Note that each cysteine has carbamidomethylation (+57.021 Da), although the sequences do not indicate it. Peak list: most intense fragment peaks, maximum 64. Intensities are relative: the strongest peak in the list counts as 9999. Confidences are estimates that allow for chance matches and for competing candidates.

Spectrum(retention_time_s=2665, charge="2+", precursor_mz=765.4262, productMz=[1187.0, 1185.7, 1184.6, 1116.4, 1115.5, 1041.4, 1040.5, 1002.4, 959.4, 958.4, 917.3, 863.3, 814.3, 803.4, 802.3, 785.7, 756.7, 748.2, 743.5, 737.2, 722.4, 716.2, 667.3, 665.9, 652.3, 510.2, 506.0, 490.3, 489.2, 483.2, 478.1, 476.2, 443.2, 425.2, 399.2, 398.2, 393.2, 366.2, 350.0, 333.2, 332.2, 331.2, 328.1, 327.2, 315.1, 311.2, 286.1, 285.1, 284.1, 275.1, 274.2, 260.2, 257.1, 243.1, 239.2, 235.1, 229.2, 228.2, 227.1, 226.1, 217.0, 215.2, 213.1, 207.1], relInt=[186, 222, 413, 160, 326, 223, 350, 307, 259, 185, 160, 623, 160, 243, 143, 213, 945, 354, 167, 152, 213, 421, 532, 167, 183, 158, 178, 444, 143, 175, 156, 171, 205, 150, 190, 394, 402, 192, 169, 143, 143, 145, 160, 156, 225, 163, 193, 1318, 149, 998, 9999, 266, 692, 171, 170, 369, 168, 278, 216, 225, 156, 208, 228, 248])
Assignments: 274.2 y2 | 285.1 b3 | 398.2 b4 | 490.3 y4 | 667.3 b6 | 716.2 y6 | 863.3 y7 | 1002.4 y8-NH3 | 1040.5 b9 | 1041.4 b9 M+1 | 1115.5 y9-NH3 | 1116.4 y9-NH3 M+1
Peptide: NGLLIRFPETDVR
Est. probability: 99%
Other candidates: none in contention
PTMs: none
Monoisotopic mass: 1528.8362 Da
Precursor error: +1.1 ppm
Explained intensity: 55%
Precursor neutral mass: 1528.838 Da
Stretches of unproven order: N1-L3, I5-R6, P8-E9, T10-D11, V12-R13

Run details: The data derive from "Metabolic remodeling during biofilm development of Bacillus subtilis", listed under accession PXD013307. The sample originates from Bacillus subtilis subsp. subtilis NCIB 3610 = ATCC 6051 = DSM 10. Sample details: strain: NCIB 3610; material: pellicle biofilm cells; time: 28 h. Protease used: trypsin. Frag. method: HCD. Fragment tolerance: 0.5 m/z.